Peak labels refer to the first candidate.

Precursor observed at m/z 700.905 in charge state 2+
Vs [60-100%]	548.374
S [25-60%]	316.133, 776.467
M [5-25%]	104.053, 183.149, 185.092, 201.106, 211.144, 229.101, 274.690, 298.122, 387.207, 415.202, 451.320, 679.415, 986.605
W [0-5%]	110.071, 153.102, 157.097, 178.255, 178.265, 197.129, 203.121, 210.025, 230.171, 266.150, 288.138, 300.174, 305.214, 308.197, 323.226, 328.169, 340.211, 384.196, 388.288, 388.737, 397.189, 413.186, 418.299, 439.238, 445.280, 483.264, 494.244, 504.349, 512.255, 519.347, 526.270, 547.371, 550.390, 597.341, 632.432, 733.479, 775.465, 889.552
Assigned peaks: y1 +K[TMTpro] 451.320, y2 +P 548.374, y3 +M 679.415, y4 +P 776.467, y5 +L 889.552, y5^2 445.280, y6 +P 986.605, b2 +SP 185.092, b3 +M 316.133, b4 +V 415.202, b5 +P 512.255, b3-H2O 298.122, b4-H2O 397.189, b5-H2O 494.244, a2 157.097, a3 288.138, a4 387.207, PL-CO internal 183.149, VP internal 197.129, PM-CO internal 201.106, PL internal 211.144, PM internal 229.101, PLP internal 308.197, PMV internal 328.169, PLPM internal 439.238, immonium M 104.053, intact tag 305.214
Sequence: SPMVPLPMPK[TMTpro]
Confidence in the match: almost certain
Mods: a TMTpro tag on K10; Molecular formula: C58[13C]7H110N12[15N]2O15S2; Monoisotopic mass: 1399.7892 Da; Share of listed intensity explained: 84%; Neutral mass: 1399.795 Da; Order not shown by the fragments: S1-P2

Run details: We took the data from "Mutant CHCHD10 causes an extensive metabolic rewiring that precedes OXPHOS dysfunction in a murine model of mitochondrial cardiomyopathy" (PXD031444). Sample: Mus musculus. Conditions of this sample: material: heart. Digestion of the proteins employed trypsin. The mass spectrometer used was Orbitrap Fusion Lumos, with HCD as the fragmentation method.